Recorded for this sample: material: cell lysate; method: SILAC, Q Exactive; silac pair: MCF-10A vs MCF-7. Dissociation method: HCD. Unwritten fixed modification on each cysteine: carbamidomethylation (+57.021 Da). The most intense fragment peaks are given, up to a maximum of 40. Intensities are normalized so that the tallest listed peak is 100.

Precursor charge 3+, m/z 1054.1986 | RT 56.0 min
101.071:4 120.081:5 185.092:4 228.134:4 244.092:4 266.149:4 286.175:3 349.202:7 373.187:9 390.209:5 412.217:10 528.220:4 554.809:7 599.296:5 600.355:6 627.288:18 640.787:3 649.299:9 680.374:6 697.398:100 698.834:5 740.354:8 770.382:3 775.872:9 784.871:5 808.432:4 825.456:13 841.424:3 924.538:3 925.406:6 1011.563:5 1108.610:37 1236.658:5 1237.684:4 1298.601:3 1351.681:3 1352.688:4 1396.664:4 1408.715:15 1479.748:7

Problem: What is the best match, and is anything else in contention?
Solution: FGGEHVPNSPFQVTALAGDQPSVQPPLRSQ
How sure: almost certain, 99%

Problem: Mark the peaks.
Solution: [(101.071, "Imm-Q"), (120.081, "Imm-F"), (185.092, "internal-SP"), (228.134, "internal-QV"), (244.092, "internal-DQ"), (286.175, "internal-TAL"), (349.202, "y6²⁺"), (373.187, "y3-NH3"), (390.209, "y3"), (412.217, "internal-QPSV"), (528.220, "b5"), (554.809, "y10²⁺"), (599.296, "a6"), (627.288, "b6"), (640.787, "b12-NH3²⁺"), (649.299, "b12²⁺"), (680.374, "y6-NH3"), (697.398, "y6"), (698.834, "b13²⁺"), (740.354, "b14-H2O²⁺"), (775.872, "b15-H2O²⁺"), (784.871, "b15²⁺"), (808.432, "y7-NH3"), (825.456, "y7"), (841.424, "b16²⁺"), (925.406, "b9"), (1011.563, "y9"), (1108.610, "y10"), (1236.658, "y11"), (1396.664, "b13"), (1408.715, "y13"), (1479.748, "y14")]

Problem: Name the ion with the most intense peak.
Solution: The peak at m/z 697.398 belongs to y6, i.e. the last 6 residues (PPLRSQ), charge 1+.

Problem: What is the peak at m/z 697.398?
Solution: m/z 697.398 is y6: the last 6 residues (PPLRSQ), charge 1+.

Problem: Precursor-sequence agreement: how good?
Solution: The error is +0.1 ppm relative to the theoretical m/z of 1054.1985.